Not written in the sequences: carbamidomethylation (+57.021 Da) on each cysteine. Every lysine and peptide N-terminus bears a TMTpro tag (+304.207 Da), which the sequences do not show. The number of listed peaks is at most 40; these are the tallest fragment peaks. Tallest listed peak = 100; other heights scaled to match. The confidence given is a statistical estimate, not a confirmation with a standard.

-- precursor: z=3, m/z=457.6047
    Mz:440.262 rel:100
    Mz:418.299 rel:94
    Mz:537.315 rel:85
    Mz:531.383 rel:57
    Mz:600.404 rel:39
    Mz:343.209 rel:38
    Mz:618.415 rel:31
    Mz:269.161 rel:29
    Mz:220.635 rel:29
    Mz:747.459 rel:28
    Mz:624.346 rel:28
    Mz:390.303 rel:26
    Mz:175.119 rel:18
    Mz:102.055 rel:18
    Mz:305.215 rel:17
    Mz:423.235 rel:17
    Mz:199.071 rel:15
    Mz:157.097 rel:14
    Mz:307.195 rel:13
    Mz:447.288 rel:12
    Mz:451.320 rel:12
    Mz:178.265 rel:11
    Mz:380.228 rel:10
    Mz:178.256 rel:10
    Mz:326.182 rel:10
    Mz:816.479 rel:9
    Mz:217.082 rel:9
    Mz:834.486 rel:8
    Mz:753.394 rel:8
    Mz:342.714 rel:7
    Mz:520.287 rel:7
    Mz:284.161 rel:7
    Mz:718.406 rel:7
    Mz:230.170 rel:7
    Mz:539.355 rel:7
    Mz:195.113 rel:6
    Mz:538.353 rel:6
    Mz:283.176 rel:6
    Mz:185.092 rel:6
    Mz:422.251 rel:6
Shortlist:
1. ILSESPPPAR	99%
Modifications: only the fixed ones | Precursor mass error: +2.4 ppm | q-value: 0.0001 | Protein match: Tripartite motif-containing protein 72 (Trim72, Q1XH17) | Position in protein: 251-260 | Measured neutral mass: 1369.792 Da | Order not shown by the fragments: P8-A9
Identified fragments: {"Imm-E": 102.055, "internal SP-CO": 157.097, "y1": 175.119, "internal SP": 185.092, "internal PP": 195.113, "internal SE-H2O": 199.071, "internal SE": 217.082, "y4²⁺": 220.635, "y5²⁺": 269.161, "tag ion": 305.215, "y3-NH3": 326.182, "y3": 343.209, "a1": 390.303, "b1": 418.299, "y4-H2O": 422.251, "y4-NH3": 423.235, "y4": 440.262, "y5-NH3": 520.287, "b2": 531.383, "y5": 537.315, "b3-H2O": 600.404, "b3": 618.415, "y6": 624.346, "b4": 747.459, "y7": 753.394, "b5-H2O": 816.479, "b5": 834.486}

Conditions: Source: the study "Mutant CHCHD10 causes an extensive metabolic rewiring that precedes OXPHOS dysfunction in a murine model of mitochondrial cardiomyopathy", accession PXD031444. This one is from Mus musculus. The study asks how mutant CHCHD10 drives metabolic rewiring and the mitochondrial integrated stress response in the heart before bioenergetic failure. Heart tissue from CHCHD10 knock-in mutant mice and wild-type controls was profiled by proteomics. Experimental condition: material: heart. Proteolytic enzyme: trypsin. The peptide ions were fragmented by HCD; the mass spectrometer was Orbitrap Fusion Lumos.